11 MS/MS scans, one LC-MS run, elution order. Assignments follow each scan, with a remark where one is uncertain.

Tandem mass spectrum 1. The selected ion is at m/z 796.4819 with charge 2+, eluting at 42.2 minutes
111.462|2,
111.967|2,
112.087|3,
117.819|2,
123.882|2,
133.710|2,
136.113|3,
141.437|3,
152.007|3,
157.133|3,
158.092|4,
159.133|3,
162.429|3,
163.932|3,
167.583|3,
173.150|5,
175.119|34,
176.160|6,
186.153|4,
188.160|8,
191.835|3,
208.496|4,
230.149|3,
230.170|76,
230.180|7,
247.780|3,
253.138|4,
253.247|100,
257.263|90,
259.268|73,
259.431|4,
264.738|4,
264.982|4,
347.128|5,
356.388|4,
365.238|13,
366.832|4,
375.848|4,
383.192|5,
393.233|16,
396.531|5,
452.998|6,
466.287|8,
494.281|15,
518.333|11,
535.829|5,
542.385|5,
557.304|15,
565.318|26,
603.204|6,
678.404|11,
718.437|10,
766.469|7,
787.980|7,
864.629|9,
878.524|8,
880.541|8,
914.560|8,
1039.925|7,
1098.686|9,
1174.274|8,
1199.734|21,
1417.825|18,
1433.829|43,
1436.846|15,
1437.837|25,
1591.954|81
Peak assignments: 175.119 [y1 +R] | 557.304 [y5] | 914.560 [y6 +K(+229.16)] | 1098.686 [y8 +AI] | 1199.734 [y9 +T] | 393.233 [b1 +(+229.16)-Y] | 494.281 [b2 +T] | 565.318 [b3 +A] | 678.404 [b4 +I] | 518.333 [b5++ +K(+229.16)] | 158.092 [y1-NH3] | 365.238 [a1] | 466.287 [a2] | 1591.954 [precursor] | 383.192 [internal-PLGD] | 542.385 [internal-AIK(+229.16)] | 112.087 [imm. R-NH3] | 230.170 [cleaved tag]
Peptide call: (+229.16)-YTAIK(+229.16)PLGDR (0.99)

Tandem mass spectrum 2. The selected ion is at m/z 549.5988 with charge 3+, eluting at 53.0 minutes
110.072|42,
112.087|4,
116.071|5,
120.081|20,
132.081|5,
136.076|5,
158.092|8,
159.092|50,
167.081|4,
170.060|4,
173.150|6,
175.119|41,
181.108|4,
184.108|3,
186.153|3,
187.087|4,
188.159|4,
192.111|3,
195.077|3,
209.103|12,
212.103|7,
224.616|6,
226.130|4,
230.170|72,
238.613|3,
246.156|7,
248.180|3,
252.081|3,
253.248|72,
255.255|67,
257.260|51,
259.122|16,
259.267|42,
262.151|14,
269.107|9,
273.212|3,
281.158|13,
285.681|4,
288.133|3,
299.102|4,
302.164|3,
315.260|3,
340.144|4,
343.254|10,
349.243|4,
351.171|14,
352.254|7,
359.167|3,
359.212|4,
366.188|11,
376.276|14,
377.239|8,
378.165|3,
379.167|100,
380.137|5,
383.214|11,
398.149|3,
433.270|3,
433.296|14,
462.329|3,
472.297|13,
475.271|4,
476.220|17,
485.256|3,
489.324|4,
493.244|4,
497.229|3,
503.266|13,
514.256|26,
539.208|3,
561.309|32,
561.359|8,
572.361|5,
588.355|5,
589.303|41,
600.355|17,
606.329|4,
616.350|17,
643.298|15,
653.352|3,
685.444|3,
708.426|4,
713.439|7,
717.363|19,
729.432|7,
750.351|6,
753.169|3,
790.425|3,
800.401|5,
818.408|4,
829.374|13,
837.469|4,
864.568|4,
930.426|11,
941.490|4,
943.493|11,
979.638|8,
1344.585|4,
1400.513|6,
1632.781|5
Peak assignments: 175.119 [y1 +R] | 246.156 [y2 +A] | 383.214 [y3 +H] | 192.111 [y3++] | 514.256 [y4 +M] | 643.298 [y5 +E] | 829.374 [y6 +W] | 930.426 [y7 +T] | 379.167 [b1 +[+229.1629]-C[+45.9877]] | 476.220 [b2 +P] | 589.303 [b3 +I] | 717.363 [b4 +Q] | 818.408 [b5 +T] | 158.092 [y1-NH3] | 366.188 [y3-NH3] | 497.229 [y4-NH3] | 800.401 [b5-H2O] | 351.171 [a1] | 561.309 [a3] | 340.144 [internal-MHA] | 380.137 [internal-EMH-H2O] | 398.149 [internal-EMH] | 110.072 [imm. H] | 112.087 [imm. R-NH3] | 159.092 [imm. W] | 230.170 [cleaved tag]
Peptide call: [+229.1629]-C[+45.9877]PIQTWEMHAR (0.90)

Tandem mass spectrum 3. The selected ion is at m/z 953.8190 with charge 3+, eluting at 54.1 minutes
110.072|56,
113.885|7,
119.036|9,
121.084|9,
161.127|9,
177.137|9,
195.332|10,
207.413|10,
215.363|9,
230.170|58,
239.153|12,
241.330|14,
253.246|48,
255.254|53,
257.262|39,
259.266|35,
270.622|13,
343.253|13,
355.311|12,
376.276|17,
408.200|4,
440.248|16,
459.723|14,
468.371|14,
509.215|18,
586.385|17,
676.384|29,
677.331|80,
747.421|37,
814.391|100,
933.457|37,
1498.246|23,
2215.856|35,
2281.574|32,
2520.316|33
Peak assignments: 376.276 [y1 +K[+229.1629]] | 676.384 [y4 +GNE] | 747.421 [y5 +A] | 343.253 [b1 +[+229.1629]-I] | 677.331 [b4 +C[+45.9877]AN] | 814.391 [b5 +H] | 110.072 [imm. H] | 230.170 [cleaved tag]
Peptide call: [+229.1629]-IC[+45.9877]ANHFIIPTM[+15.9949]SVQEHAGNEK[+229.1629] (0.90)

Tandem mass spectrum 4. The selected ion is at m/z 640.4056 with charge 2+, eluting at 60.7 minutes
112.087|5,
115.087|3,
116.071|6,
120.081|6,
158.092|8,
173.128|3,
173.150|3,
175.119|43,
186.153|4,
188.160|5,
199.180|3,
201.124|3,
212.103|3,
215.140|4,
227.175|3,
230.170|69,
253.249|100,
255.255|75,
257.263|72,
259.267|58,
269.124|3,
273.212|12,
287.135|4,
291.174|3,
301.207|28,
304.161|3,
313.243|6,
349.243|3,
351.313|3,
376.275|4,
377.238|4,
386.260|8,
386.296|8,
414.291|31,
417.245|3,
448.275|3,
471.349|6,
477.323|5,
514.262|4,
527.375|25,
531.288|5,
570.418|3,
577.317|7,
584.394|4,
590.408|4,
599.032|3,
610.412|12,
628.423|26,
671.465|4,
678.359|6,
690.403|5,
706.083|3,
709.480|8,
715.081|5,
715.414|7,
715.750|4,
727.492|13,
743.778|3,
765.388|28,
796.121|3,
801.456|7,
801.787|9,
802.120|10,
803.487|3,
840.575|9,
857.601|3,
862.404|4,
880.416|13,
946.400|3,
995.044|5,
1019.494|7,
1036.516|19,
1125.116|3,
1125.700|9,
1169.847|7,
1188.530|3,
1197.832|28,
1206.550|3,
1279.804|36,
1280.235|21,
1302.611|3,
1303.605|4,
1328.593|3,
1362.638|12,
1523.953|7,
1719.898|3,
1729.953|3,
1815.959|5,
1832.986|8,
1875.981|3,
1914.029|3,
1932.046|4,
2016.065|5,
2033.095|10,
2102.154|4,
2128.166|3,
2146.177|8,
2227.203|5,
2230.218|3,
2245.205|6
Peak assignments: 376.275 [y1 +K(+229.16)] | 477.323 [y2 +T] | 590.408 [y3 +I] | 377.238 [b1 +(+229.16)-F] | 448.275 [b2 +A] | 577.317 [b3 +E] | 690.403 [b4 +L] | 803.487 [b5 +I] | 349.243 [a1] | 1279.804 [precursor] | 120.081 [imm. F] | 230.170 [cleaved tag]
Peptide call: (+229.16)-FAELITK(+229.16) (0.45); or (+229.16)-FAELLTK(+229.16) (0.45)
Probably co-isolated: (+229.16)-AILTVLK(+229.16)PNDRNSFNIER/4 at m/z 640.37, with 175.119 [y1] | 304.161 [y2] | 414.291 [b2] | 417.245 [y3] | 527.375 [b3] | 531.288 [y4] | 628.423 [b4] | 678.359 [y5] | 727.492 [b5] | 765.388 [y6] | 840.575 [b6] | 1197.832 [b7] | 1523.953 [b10]

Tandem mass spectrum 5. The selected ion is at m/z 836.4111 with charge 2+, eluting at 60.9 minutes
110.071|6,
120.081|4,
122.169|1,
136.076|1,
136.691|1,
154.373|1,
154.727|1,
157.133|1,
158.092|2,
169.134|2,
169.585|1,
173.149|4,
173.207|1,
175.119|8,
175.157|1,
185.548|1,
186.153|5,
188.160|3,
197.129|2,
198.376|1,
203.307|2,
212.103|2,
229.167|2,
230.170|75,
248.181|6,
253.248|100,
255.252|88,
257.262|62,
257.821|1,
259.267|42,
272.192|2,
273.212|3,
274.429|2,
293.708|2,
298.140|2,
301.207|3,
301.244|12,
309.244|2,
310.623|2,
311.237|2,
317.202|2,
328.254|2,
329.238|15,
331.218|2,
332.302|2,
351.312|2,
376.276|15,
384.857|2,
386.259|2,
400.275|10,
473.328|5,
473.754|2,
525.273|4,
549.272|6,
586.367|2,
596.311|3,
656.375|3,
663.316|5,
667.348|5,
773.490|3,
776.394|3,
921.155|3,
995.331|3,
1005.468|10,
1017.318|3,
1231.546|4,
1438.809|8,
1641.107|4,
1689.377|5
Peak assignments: 376.276 [y1 +K[+229.1629]] | 525.273 [y2 +C[+45.9877]] | 596.311 [y3 +A] | 667.348 [y4 +A] | 329.238 [b1 +[+229.1629]-V] | 400.275 [b2 +A] | 549.272 [b3 +C[+45.9877]] | 663.316 [b4 +N] | 776.394 [b5 +L] | 1005.468 [b7 +ND] | 301.244 [a1] | 230.170 [cleaved tag]
Peptide call: [+229.1629]-VAC[+45.9877]NLNDAAC[+45.9877]K[+229.1629] (0.90)

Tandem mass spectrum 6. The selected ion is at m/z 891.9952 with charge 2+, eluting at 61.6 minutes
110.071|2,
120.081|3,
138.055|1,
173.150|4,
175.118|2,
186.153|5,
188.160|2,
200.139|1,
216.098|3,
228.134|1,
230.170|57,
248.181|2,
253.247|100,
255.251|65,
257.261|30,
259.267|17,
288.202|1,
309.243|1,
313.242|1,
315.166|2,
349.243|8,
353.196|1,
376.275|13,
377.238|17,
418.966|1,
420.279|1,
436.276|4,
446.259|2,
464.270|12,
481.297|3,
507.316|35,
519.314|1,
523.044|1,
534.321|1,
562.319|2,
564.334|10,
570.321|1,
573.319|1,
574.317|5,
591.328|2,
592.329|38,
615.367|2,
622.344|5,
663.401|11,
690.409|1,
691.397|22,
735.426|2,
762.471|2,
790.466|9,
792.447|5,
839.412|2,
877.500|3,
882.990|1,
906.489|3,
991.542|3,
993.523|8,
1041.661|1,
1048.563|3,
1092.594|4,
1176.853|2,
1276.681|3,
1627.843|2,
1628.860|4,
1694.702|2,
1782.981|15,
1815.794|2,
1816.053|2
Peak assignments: 376.275 [y1 +K(+229.16)] | 507.316 [y2 +M] | 622.344 [y3 +D] | 735.426 [y4 +L] | 792.447 [y5 +G] | 906.489 [y6 +N] | 993.523 [y7 +S] | 1092.594 [y8 +V] | 377.238 [b1 +(+229.16)-F] | 464.270 [b2 +S] | 592.329 [b3 +Q] | 691.397 [b4 +V] | 790.466 [b5 +V] | 877.500 [b6 +S] | 991.542 [b7 +N] | 1048.563 [b8 +G] | 1276.681 [b10 +LD] | 446.259 [b2-H2O] | 574.317 [b3-H2O] | 349.243 [a1] | 436.276 [a2] | 564.334 [a3] | 663.401 [a4] | 762.471 [a5] | 882.990 [precursor-H2O++] | 1782.981 [precursor] | 315.166 [internal-SQV] | 120.081 [imm. F] | 230.170 [cleaved tag]
Peptide call: (+229.16)-FSQVVSNGLDMK(+229.16) (0.99)

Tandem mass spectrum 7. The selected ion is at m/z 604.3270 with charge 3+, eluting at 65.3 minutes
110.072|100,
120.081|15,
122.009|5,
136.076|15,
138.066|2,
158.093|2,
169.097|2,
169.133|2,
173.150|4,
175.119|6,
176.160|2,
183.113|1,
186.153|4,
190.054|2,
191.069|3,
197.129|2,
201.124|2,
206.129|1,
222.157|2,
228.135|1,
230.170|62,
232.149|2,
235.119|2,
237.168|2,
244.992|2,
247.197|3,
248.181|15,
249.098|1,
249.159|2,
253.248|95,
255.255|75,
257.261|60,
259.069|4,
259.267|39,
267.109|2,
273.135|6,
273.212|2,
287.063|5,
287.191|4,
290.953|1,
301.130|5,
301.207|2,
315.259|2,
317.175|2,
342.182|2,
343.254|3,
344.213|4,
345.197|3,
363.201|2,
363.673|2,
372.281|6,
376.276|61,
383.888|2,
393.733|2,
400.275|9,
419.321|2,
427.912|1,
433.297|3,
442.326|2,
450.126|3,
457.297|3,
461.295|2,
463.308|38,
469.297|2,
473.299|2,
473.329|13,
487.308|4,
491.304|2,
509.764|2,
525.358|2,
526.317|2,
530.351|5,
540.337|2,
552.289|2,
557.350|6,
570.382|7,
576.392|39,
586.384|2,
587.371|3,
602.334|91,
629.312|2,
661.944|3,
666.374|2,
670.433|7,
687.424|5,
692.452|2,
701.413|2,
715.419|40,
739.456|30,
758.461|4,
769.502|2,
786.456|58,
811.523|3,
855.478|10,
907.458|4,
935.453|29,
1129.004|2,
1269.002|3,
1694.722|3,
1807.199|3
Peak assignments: 376.276 [y1 +K[+229.1629]] | 463.308 [y2 +S] | 576.392 [y3 +L] | 739.456 [y4 +Y] | 287.191 [b1 +[+229.1629]-G] | 400.275 [b2 +L] | 487.308 [b3 +S] | 602.334 [b4 +D] | 715.419 [b5 +L] | 786.456 [b6 +A] | 935.453 [b7 +C[+45.9877]] | 469.297 [b3-H2O] | 372.281 [a2] | 687.424 [a5] | 758.461 [a6] | 907.458 [a7] | 183.113 [internal-LS-H2O] | 201.124 [internal-LS] | 259.069 [internal-C[+45.9877]H-CO] | 273.135 [internal-HY-CO] | 287.063 [internal-C[+45.9877]H] | 301.130 [internal-HY] | 450.126 [internal-C[+45.9877]HY] | 110.072 [imm. H] | 136.076 [imm. Y] | 230.170 [cleaved tag]
Peptide call: [+229.1629]-GLSDLAC[+45.9877]HYLSK[+229.1629] (0.90)

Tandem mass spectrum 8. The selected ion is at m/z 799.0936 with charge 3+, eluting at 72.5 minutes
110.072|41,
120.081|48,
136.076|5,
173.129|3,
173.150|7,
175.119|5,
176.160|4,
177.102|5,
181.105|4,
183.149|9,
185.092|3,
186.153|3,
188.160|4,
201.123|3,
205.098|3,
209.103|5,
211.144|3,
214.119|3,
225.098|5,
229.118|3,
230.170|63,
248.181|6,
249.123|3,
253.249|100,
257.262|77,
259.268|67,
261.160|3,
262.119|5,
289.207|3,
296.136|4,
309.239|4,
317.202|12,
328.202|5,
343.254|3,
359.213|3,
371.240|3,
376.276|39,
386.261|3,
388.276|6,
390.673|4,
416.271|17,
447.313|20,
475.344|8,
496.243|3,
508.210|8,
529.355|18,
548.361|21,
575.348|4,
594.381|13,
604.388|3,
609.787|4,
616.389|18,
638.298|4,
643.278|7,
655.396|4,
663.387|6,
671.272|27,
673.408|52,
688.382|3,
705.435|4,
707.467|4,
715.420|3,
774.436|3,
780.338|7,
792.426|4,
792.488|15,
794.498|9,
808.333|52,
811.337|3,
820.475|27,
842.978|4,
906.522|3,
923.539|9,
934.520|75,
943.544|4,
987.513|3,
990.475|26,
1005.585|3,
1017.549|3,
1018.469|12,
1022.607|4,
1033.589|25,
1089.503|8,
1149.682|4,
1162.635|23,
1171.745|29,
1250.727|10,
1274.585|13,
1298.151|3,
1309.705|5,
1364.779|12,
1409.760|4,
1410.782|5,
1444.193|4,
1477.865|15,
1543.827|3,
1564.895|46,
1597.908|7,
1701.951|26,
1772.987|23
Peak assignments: 376.276 [y1 +K[+229.1629]] | 447.313 [y2 +A] | 594.381 [y3 +F] | 707.467 [y4 +I] | 794.498 [y5 +S] | 923.539 [y6 +E] | 1022.607 [y7 +V] | 359.213 [b1 +[+229.1629]-E] | 508.210 [b2 +C[+45.9877]] | 671.272 [b3 +Y] | 808.333 [b4 +H] | 1018.469 [b6 +PI] | 1089.503 [b7 +A] | 1274.585 [b9 +QG] | 906.522 [y6-NH3] | 1005.585 [y7-NH3] | 643.278 [a3] | 780.338 [a4] | 990.475 [a6] | 110.072 [imm. H] | 120.081 [imm. F] | 136.076 [imm. Y] | 230.170 [cleaved tag]
Peptide call: [+229.1629]-EC[+45.9877]YHPIAQGVVESIFAK[+229.1629] (0.90)

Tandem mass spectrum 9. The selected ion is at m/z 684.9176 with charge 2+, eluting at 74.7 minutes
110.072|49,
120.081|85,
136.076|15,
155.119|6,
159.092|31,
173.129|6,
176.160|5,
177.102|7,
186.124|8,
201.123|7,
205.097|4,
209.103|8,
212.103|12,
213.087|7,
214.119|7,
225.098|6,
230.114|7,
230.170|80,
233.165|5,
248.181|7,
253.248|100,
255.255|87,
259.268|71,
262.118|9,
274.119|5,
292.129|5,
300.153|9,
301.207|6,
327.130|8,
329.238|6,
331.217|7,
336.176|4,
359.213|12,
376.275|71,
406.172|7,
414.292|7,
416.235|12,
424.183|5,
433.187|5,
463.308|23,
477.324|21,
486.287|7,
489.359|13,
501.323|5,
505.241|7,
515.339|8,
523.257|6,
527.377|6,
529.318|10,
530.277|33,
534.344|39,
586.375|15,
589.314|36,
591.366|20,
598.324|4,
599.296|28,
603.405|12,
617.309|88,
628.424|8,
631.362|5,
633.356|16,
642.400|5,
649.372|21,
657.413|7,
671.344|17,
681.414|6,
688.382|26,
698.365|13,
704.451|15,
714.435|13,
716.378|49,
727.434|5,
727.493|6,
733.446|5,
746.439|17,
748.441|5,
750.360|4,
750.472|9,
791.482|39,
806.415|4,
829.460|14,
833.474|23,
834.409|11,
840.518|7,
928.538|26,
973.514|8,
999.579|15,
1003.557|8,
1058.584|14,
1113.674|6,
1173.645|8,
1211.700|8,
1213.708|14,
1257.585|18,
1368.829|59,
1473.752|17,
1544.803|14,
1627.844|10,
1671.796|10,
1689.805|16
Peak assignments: 376.275 [y1 +K(+229.16)] | 727.434 [y4 +GFF] | 840.518 [y5 +L] | 359.213 [b1 +(+229.16)-E] | 416.235 [b2 +G] | 529.318 [b3 +L] | 642.400 [b4 +L] | 681.414 [b5-H2O] | 331.217 [a1] | 501.323 [a3] | 1368.829 [precursor] | 120.081 [imm. F] | 230.170 [cleaved tag]
Peptide call: (+229.16)-EGLLGFFK(+229.16) (0.90)
Probably co-isolated: (+229.16)-VVSAAGWTATHYATQLTVDGTK(+229.16)/4 at m/z 684.62, with 477.324 [y2] | 515.339 [b3] | 534.344 [y3] | 586.375 [b4] | 649.372 [y4] | 657.413 [b5] | 714.435 [b6] | 748.441 [y5] | 1173.645 [b10] | 1544.803 [b13]

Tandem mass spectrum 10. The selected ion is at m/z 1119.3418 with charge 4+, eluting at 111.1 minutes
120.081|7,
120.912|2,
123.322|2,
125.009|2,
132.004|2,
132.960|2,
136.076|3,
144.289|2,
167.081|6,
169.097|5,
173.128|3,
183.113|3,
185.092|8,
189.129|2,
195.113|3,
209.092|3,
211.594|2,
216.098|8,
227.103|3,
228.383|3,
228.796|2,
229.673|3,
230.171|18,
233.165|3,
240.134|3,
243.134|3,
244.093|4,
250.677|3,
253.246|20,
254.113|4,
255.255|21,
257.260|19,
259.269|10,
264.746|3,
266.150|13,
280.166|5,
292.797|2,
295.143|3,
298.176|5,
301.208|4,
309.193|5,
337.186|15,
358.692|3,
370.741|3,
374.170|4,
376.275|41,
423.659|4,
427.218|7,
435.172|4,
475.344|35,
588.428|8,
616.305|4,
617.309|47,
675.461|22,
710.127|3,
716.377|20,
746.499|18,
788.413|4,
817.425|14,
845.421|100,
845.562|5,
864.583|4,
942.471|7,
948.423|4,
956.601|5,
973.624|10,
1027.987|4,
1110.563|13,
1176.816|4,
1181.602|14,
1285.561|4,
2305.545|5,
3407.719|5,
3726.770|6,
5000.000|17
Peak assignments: 376.275 [y1 +K(+229.16)] | 475.344 [y2 +V] | 588.428 [y3 +L] | 675.461 [y4 +S] | 746.499 [y5 +A] | 845.562 [y6 +V] | 973.624 [y7 +Q] | 301.208 [b1 +(+229.16)-A] | 617.309 [b4 +NSD] | 716.377 [b5 +V] | 845.421 [b6 +E] | 942.471 [b7 +P] | 1110.563 [b9 +PA] | 1181.602 [b10 +A] | 956.601 [y7-NH3] | 817.425 [a6] | 167.081 [internal-PS-H2O] | 169.097 [internal-PA] | 185.092 [internal-PS] | 195.113 [internal-PP] | 209.092 [internal-EP-H2O] | 216.098 [internal-SQ] | 227.103 [internal-EP] | 240.134 [internal-PAA] | 243.134 [internal-IE] | 244.093 [internal-EN] | 266.150 [internal-PPA] | 280.166 [internal-PSI-H2O] | 295.143 [internal-FF] | 298.176 [internal-PSI] | 337.186 [internal-PPAA] | 427.218 [internal-PSIE] | 120.081 [imm. F] | 230.171 [cleaved tag]
Peptide call: (+229.16)-ANSDVEPPAAPSIEPSSSVLENEESISQFFIQVASLVK(+229.16) (0.90)

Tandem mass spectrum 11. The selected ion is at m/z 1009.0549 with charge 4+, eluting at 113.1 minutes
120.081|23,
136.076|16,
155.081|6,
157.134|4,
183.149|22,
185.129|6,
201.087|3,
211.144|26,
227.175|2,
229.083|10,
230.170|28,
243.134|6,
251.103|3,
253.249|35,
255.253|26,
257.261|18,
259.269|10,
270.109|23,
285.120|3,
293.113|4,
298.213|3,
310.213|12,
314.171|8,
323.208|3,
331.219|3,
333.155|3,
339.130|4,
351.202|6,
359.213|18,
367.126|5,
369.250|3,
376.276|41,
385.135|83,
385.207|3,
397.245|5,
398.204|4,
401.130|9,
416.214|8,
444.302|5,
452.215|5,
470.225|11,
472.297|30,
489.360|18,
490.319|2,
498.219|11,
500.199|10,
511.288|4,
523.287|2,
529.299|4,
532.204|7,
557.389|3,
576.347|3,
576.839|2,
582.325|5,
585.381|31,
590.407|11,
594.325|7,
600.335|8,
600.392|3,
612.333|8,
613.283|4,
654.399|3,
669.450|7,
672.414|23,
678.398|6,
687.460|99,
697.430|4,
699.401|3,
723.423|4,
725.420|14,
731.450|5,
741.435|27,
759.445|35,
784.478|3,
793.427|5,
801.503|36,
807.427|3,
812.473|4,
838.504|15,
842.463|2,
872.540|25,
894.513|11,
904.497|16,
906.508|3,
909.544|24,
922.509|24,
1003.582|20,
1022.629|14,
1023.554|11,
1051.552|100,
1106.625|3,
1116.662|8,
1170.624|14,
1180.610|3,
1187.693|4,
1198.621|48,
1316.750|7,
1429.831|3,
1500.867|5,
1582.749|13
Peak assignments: 376.276 [y1 +K(+229.16)] | 489.360 [y2 +L] | 590.407 [y3 +T] | 687.460 [y4 +P] | 801.503 [y5 +N] | 872.540 [y6 +A] | 1003.582 [y7 +M] | 1116.662 [y8 +L] | 1187.693 [y9 +A] | 1316.750 [y10 +E] | 1429.831 [y11 +L] | 1500.867 [y12 +A] | 359.213 [b1 +(+229.16)-E] | 472.297 [b2 +L] | 585.381 [b3 +L] | 672.414 [b4 +S] | 759.445 [b5 +S] | 922.509 [b6 +Y] | 1051.552 [b7 +E] | 1198.621 [b8 +F] | 1582.749 [b12] | 669.450 [y4-H2O] | 784.478 [y5-NH3] | 654.399 [b4-H2O] | 741.435 [b5-H2O] | 904.497 [b6-H2O] | 1180.610 [b8-H2O] | 331.219 [a1] | 444.302 [a2] | 557.389 [a3] | 731.450 [a5] | 894.513 [a6] | 1023.554 [a7] | 1170.624 [a8] | 155.081 [internal-PG] | 157.134 [internal-AL-CO] | 183.149 [internal-IP-CO] | 185.129 [internal-AL] | 201.087 [internal-EA] | 211.144 [internal-IP] | 227.175 [internal-LL] | 243.134 [internal-LE] | 251.103 [internal-SY] | 270.109 [internal-PGD] | 293.113 [internal-YE] | 298.213 [internal-ALL] | 310.213 [internal-PIV] | 314.171 [internal-ALE] | 369.250 [internal-ALLA] | 385.135 [internal-PGDD] | 385.207 [internal-ALEA] | 397.245 [internal-PIVS] | 498.219 [internal-PGDDI] | 120.081 [imm. F] | 136.076 [imm. Y] | 230.170 [cleaved tag]
Peptide call: (+229.16)-ELLSSYEFPGDDIPIVSGSALLALEALMANPTLK(+229.16) (0.99)

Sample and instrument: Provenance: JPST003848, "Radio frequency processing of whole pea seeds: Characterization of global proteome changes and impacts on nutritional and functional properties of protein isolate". The material is from Lathyrus oleraceus subsp. oleraceus. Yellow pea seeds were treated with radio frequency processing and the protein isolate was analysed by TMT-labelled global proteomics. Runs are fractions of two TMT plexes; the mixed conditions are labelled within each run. Conditions of this sample: material: seed protein isolate. Digestion was done with trypsin. Instrument of acquisition: Q Exactive.